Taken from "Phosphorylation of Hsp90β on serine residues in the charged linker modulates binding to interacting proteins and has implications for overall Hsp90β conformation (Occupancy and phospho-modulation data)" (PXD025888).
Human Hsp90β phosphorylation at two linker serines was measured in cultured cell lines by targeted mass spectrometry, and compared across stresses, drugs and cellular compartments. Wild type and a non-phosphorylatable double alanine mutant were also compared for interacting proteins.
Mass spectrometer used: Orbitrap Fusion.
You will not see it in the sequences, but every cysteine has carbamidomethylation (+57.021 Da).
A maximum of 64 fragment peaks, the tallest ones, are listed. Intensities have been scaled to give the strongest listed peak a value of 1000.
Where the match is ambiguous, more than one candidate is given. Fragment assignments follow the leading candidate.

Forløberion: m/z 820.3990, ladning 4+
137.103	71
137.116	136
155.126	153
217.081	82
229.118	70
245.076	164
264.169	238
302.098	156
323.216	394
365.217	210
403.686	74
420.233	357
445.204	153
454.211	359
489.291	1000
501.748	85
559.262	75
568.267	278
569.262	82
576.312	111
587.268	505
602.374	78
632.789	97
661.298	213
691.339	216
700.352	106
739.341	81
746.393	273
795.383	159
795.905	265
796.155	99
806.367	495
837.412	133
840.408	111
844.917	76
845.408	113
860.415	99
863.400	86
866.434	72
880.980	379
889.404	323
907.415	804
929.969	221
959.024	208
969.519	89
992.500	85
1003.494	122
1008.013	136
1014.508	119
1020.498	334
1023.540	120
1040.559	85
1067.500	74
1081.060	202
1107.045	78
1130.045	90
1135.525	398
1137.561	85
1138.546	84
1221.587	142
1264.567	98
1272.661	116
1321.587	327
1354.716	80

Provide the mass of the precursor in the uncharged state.
3277.567 Da. Working: subtract the proton mass 1.00728 from the m/z, then multiply by 4.

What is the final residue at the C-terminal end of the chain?
K, that is, lysine.

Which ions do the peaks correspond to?
m/z 155.126: y1
m/z 323.216: y3
m/z 587.268: y5
m/z 700.352: y6
m/z 837.412: y7
m/z 1067.500: y9
m/z 1138.546: y10
m/z 795.383: y14²⁺
m/z 844.917: y15²⁺
m/z 929.969: y17²⁺
m/z 1008.013: y19²⁺
m/z 1130.045: y21²⁺
m/z 264.169: b2
m/z 365.217: b3
m/z 576.312: b5
m/z 691.339: b6
m/z 806.367: b7
m/z 403.686: b7²⁺
m/z 907.415: b8
m/z 454.211: b8²⁺
m/z 1020.498: b9
m/z 1135.525: b10
m/z 568.267: b10²⁺
m/z 1264.567: b11
m/z 632.789: b11²⁺
m/z 1321.587: b12
m/z 661.298: b12²⁺
m/z 739.341: b14²⁺
m/z 1221.587: b23²⁺
m/z 860.415: b24³⁺
m/z 137.116: y1-H2O
m/z 489.291: y5-H3PO4
m/z 569.262: y5-H2O
m/z 602.374: y6-H3PO4
m/z 969.519: y9-H3PO4
m/z 1040.559: y10-H3PO4
m/z 1354.716: y13-H3PO4
m/z 746.393: y14-H3PO4²⁺
m/z 880.980: y17-H3PO4²⁺
m/z 959.024: y19-H3PO4²⁺
m/z 1023.540: y20-H3PO4²⁺
m/z 1081.060: y21-H3PO4²⁺
m/z 889.404: b8-H2O
m/z 445.204: b8-H2O²⁺
m/z 501.748: b9-H2O²⁺
m/z 559.262: b10-H2O²⁺
m/z 992.500: a9
m/z 217.081: DT internal
m/z 229.118: LD internal
m/z 245.076: DE internal
m/z 302.098: DEG internal
m/z 845.408: y15²⁺ isotope

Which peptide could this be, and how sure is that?
#1 R[Label:13C(6)15N(4)]PTPNDDTLDEGVGLVHSNIATEHIPS[Phospho]PAK[Label:13C(6)15N(2)] (confident, 99%)

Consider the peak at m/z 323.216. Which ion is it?
m/z 323.216 = y3; the last 3 residues (PAK), charge 1+.

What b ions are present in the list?
b2, b3, b5, b6, b7, b8, b9, b10, b11, b12, b14, b23 and b24.